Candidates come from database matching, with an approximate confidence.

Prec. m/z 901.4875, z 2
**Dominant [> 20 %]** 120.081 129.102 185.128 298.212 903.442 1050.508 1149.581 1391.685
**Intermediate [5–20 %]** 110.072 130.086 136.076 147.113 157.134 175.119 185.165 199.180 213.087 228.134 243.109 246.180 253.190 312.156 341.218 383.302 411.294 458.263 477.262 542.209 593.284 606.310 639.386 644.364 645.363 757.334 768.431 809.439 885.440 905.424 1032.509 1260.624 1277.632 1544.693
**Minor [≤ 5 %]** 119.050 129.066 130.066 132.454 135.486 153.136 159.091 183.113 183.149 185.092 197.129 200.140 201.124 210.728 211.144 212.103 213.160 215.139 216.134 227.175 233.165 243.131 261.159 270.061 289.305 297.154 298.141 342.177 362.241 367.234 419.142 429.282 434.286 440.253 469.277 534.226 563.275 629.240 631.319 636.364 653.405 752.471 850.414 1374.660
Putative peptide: LALINQVFPAEEDSKK (prob. 99%)
PTMs: none | Error: -1.0 ppm | Matched intensity: 73% | Source protein: Unconventional myosin-VI (MYO6, Q9UM54) | Position in protein: 42-57 | Species: Homo sapiens | Residues whose order the peaks leave open: L1-A2, P9-E11, S14-K15
Identified fragments: F immonium at 120.08, y1-H2O at 129.10, y1-NH3 at 130.09, y1 at 147.11, a2 at 157.13, b2 at 185.13, internal LI-CO at 199.18, internal IN-CO at 200.14, internal SK at 216.13, internal LI at 227.18, internal IN at 228.13, internal NQ at 243.11, internal PAE at 298.14, b3 at 298.21, internal LIN at 341.22, internal NQV at 342.18, y3 at 362.24, a4 at 383.30, b4 at 411.29, internal LINQ at 469.28, y4 at 477.26, internal PAEED at 542.21, y5 at 606.31, internal PAEEDS at 629.24, b6-NH3 at 636.36, b6 at 653.41, b7 at 752.47, y14++ at 809.44, y8-H2O at 885.44, y8 at 903.44, y9-H2O at 1032.51, y9 at 1050.51, y10 at 1149.58, y11-NH3 at 1260.62, y11 at 1277.63, y12-NH3 at 1374.66, y12 at 1391.69

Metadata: The sample was prepared from Homo sapiens. Acquired with HCD fragmentation.